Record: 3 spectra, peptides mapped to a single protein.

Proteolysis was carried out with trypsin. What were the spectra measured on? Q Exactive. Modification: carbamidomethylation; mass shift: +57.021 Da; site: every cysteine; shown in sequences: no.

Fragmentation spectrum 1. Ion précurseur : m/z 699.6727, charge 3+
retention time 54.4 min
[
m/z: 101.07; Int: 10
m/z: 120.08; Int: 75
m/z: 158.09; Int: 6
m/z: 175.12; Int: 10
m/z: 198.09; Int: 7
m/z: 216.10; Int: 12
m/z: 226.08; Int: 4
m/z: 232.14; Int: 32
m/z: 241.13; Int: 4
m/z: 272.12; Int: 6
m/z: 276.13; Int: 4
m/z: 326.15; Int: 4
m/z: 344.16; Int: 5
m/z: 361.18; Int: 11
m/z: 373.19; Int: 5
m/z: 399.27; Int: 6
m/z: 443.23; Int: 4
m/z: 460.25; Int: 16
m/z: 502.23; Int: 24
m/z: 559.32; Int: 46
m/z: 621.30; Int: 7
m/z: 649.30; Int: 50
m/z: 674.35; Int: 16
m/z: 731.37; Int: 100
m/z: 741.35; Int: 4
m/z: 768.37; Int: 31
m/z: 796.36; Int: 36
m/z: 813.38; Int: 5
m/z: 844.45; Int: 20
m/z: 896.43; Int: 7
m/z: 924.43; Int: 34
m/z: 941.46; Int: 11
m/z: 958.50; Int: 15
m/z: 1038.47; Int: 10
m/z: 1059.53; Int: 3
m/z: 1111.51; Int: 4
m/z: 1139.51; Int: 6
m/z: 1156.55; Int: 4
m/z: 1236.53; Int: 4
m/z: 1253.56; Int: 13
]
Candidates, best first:
1) TRDEFFQNTNIGDVVEGR: near certain
Ion assignments:
101.07 Imm-Q
120.08 Imm-F
158.09 y1-NH3
175.12 y1
198.09 internal NT-H2O
216.10 internal NT
232.14 y2
241.13 b2-NH3
272.12 internal GDV
276.13 internal FQ
344.16 y3-NH3
361.18 y3
373.19 b3
443.23 y4-NH3
460.25 y4
502.23 b4
559.32 y5
621.30 a5
649.30 b5
674.35 y6
731.37 y7
768.37 a6
796.36 b6
844.45 y8
896.43 a7
924.43 b7
941.46 y9-NH3
958.50 y9
1038.47 b8
1059.53 y10
1139.51 b9
1156.55 y11-NH3
1236.53 b10-NH3
1253.56 b10

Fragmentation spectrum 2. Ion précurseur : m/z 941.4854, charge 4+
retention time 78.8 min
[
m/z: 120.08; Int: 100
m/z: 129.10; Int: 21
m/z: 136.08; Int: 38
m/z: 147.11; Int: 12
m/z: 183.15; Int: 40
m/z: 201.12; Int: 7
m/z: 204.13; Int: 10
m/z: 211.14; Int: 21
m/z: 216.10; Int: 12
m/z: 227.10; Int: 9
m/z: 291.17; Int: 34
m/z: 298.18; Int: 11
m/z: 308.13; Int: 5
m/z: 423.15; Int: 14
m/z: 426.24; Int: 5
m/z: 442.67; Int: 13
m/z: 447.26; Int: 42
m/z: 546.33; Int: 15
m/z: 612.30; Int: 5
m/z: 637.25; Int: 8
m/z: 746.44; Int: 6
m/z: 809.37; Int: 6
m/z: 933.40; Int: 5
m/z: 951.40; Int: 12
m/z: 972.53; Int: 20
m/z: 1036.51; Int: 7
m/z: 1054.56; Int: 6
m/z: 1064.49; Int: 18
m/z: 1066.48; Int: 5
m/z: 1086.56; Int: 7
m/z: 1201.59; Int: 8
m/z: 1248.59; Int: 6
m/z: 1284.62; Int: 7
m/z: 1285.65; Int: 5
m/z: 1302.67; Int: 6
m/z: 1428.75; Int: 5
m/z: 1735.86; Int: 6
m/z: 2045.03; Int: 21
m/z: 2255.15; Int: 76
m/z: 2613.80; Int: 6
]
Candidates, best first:
1) SGYDVDLGSGIIAFLPISQADSQKVDNPESLVGVSGK: near certain
Ion assignments:
120.08 Imm-F
129.10 y1-H2O
136.08 Imm-Y
147.11 y1
183.15 internal LP-CO
201.12 internal IS
204.13 y2
211.14 internal LP
216.10 internal SQ
227.10 internal PE
291.17 y3
298.18 internal PIS
308.13 b3
423.15 b4
447.26 y5
546.33 y6
612.30 internal PISQAD
637.25 b6
746.44 y8
933.40 b10-H2O
951.40 b10
972.53 y10
1064.49 b11
1086.56 y11
1201.59 y12
1248.59 b13
1428.75 y14
2045.03 y20
2255.15 y22

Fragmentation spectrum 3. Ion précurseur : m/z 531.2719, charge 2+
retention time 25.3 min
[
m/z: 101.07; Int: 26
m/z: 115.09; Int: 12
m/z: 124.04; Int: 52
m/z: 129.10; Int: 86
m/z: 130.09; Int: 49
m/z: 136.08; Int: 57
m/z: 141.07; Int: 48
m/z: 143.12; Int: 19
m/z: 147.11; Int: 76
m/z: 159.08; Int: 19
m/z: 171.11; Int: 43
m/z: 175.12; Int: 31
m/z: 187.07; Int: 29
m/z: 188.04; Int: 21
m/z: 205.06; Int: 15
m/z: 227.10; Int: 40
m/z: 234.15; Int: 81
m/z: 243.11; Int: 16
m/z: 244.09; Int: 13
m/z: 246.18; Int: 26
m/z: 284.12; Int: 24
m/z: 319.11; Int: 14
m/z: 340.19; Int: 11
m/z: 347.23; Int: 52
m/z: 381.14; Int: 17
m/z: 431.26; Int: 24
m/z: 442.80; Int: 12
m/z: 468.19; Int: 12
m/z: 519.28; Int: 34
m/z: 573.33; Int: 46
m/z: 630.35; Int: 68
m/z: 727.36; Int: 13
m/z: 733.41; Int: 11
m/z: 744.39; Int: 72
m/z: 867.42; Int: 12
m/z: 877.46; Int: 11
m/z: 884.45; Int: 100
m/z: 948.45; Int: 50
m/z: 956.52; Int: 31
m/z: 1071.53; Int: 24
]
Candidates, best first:
1) IGM[+15.9949]NGPELSK: near certain
Ion assignments:
129.10 y1-H2O
130.09 y1-NH3
143.12 a2
147.11 y1
171.11 b2
205.06 internal GM[+15.9949]
227.10 internal PE
234.15 y2
284.12 internal GPE
319.11 internal GM[+15.9949]N
340.19 internal PEL
347.23 y3
573.33 y5
630.35 y6
744.39 y7
884.45 y9-CH4SO
948.45 y9

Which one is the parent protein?
Cytidylate kinase (rpsA, A0A0B7GP67, Treponema phagedenis).

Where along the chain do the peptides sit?
IGMNGPELSK (311-320), SGYDVDLGSGIIAFLPISQADSQKVDNPESLVGVSGK (354-390), TRDEFFQNTNIGDVVEGR (423-440).

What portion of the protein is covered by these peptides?
65 of 803 residues, which is 8%.